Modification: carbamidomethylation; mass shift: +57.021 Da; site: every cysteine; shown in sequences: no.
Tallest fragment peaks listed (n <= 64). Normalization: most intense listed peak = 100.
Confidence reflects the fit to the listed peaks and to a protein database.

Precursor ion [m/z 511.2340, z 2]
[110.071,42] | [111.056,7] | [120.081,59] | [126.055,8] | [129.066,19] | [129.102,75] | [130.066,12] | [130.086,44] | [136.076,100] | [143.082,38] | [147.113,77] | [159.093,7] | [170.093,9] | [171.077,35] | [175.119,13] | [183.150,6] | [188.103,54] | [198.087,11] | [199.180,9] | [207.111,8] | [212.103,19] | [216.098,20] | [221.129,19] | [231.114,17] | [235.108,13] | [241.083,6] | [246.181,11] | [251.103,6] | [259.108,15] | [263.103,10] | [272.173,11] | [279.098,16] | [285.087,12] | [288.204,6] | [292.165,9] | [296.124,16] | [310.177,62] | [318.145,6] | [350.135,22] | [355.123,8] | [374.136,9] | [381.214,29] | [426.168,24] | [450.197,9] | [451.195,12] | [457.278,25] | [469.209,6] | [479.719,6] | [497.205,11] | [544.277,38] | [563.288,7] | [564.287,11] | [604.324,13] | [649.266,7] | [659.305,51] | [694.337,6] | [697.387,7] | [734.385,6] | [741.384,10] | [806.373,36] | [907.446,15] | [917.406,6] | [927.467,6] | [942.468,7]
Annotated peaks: 120.081: immonium F, 129.102: y1-18, 130.086: y1-17, 136.076: immonium Y, 147.113: y1, 188.103: a2, 198.087: b2-18, 216.098: b2, 235.108: internal YA, 251.103: internal DY-28, 263.103: internal FD, 279.098: internal DY, 292.165: y2-18, 310.177: y2, 350.135: internal DYA, 381.214: y3, 426.168: internal FDY, 497.205: internal FDYA, 544.277: y4, 659.305: y5, 806.373: y6
ID: NTFDYAYK
How sure: 0.99
Modifications: none
Molecular formula: C48H64N10O15
Error: -1.8 ppm
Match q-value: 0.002
Source protein: Microvitellogenin-like (A0A8R2R0U4)
Taxon: Bombyx mori
Observed mass: 1020.453 Da

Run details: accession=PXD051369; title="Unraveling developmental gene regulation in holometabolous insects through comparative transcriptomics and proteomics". organism=Bombyx mori. Conditions of this sample: material: whole animal; time: egg, freshly laid (white); stage: egg. Protein digestion was performed with trypsin. Fragmentation by HCD; spectra measured on Orbitrap Exploris 480.